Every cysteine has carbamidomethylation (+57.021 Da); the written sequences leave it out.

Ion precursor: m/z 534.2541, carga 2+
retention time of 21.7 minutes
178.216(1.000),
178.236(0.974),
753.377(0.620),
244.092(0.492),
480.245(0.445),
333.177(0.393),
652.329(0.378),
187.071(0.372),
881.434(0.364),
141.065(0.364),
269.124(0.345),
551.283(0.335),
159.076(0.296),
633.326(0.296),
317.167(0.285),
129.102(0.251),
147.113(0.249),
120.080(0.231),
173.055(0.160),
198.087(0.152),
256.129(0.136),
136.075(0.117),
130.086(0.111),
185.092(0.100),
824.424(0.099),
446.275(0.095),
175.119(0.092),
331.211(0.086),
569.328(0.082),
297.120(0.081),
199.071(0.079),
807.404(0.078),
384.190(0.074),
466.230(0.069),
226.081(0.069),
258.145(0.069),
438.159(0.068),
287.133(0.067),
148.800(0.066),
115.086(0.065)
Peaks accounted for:
* 120.080 = imm F
* 129.102 = y1-H2O
* 130.086 = y1-NH3
* 147.113 = y1
* 159.076 = a2
* 173.055 = internal DG
* 187.071 = b2
* 226.081 = b3-H2O
* 244.092 = b3
* 258.145 = y2-H2O
* 297.120 = b4-H2O
* 333.177 = y3
* 480.245 = y4
* 551.283 = y5
* 652.329 = y6
* 753.377 = y7
* 881.434 = y9
What it could be:
1. ADGATTAFGEK [0.99]
PTMs: none | Calculated monoisotopic mass: 1066.4931 Da | Precursor error: +0.5 ppm | Explained intensity: 51% | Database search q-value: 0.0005 | Measured neutral mass: 1066.494 Da | Termini: one end was not made by the enzyme | Residues whose order the peaks leave open: A1-D2, G9-E10

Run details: This one is from Arabidopsis thaliana. Co-immunoprecipitation of epitope-tagged ASF1 from young inflorescences; urea digestion with Lys-C and trypsin; C18 desalting; 140 min nano-LC gradient on an in-house ReproSil C18 column; Orbitrap Fusion/Lumos MS/MS. Sample details: strain: Col-0; method: IP-MS, 140 min gradient, Orbitrap. Digestion enzyme: trypsin. Note that fragmentation was by HCD.